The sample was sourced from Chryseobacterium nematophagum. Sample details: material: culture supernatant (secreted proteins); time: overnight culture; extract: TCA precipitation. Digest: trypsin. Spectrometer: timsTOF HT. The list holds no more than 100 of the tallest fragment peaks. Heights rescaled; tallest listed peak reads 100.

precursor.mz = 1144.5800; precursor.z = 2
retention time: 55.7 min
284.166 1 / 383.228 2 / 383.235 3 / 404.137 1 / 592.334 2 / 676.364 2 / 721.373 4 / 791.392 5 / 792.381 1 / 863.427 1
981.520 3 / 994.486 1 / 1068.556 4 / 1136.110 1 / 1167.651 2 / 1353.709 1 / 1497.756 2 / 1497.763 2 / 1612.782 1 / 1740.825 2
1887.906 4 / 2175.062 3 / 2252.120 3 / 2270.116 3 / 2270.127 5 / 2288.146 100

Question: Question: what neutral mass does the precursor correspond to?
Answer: 2287.145 Da, where the mass equals 2 times (m/z − 1.00728).

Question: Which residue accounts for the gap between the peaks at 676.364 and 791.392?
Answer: It works out to 115.028, which fits aspartate (D) (residue mass 115.027).

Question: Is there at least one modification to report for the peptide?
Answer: Negative.

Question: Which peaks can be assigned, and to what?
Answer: 592.33 (y5), 721.37 (y6), 981.52 (y8), 1068.56 (y9), 1353.71 (y11), 1497.76 (y13), 1612.78 (y14), 1740.83 (y15), 1887.91 (y16), 2175.06 (y19), 676.36 (b6), 791.39 (b7), 383.23 (b4-18), 2288.15 (prec)

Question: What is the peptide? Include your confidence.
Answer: LSTVFQDGSWVSFLETSEKK
Probability: 99%